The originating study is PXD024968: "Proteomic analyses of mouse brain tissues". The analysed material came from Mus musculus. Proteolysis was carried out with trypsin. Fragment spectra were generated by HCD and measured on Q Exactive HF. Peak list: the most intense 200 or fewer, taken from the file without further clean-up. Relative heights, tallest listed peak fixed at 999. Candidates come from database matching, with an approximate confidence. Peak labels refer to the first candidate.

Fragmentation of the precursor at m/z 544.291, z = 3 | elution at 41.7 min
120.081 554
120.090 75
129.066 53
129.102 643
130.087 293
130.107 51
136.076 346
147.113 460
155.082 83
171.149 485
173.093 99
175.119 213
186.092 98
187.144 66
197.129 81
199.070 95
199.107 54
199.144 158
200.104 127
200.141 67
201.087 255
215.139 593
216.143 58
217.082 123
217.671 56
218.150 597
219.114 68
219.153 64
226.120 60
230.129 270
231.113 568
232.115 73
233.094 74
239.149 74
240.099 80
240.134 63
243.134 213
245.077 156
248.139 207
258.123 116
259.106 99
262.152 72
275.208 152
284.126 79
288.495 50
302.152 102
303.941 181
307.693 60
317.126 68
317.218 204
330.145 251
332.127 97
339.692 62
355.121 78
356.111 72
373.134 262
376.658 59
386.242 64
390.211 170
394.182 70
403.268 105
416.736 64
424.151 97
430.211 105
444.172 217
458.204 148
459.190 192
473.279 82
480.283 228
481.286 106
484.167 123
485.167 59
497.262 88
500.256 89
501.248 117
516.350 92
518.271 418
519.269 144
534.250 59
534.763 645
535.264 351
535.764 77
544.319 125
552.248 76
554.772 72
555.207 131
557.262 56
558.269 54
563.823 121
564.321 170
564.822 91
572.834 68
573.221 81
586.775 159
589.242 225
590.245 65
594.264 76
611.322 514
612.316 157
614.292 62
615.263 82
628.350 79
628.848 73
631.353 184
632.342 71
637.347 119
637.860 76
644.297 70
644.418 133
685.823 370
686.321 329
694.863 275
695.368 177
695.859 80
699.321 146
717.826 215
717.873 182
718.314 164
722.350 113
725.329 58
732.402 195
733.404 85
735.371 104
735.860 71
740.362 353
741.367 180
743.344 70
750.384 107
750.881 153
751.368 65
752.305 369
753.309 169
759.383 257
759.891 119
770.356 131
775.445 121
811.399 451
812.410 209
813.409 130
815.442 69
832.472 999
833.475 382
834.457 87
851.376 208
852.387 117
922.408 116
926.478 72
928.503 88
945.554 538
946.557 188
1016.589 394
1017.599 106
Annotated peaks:
| m/z | ion |
|---|---|
| 147.113 | y1 +K |
| 275.208 | y2 +K |
| 403.268 | y3 +Q |
| 516.350 | y4 +L |
| 775.445 | y6 +MQ |
| 832.472 | y7 +G |
| 416.736 | y7++ |
| 945.554 | y8 +L |
| 473.279 | y8++ |
| 1016.589 | y9 +A |
| 572.834 | y10++ +Q |
| 637.347 | y11++ +E |
| 694.863 | y12++ +D |
| 759.383 | y13++ +E |
| 243.134 | b2 +IE |
| 615.263 | b5 +DEQ |
| 129.102 | y1-H2O |
| 130.087 | y1-NH3 |
| 386.242 | y3-NH3 |
| 815.442 | y7-NH3 |
| 564.321 | y10-NH3++ |
| 628.350 | y11-H2O++ |
| 750.384 | y13-H2O++ |
| 215.139 | a2 |
| 302.152 | int. LGM |
| 317.126 | int. GMQ |
| 373.134 | int. DEQ |
| 430.211 | int. LGMQ |
| 444.172 | int. DEQA |
| 501.248 | int. MQLQ |
| 130.107 | y1-H2O 13C |
| 216.143 | a2 13C |
| 564.822 | y10-NH3++ 13C |
| 628.848 | y11-H2O++ 13C |
| 695.368 | y12++ 13C |
| 750.881 | y13-H2O++ 13C |
| 759.891 | y13++ 13C |
| 833.475 | y7 13C |
| 946.557 | y8 13C |
| 1017.599 | y9 13C |
First choice: IEDEQALGMQLQKK (90%)
Matched intensity: 32% | Bonds covered: 12 of 13 | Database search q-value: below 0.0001 | Neutral mass: 1629.851 Da | Residues whose order the peaks leave open: M9-Q10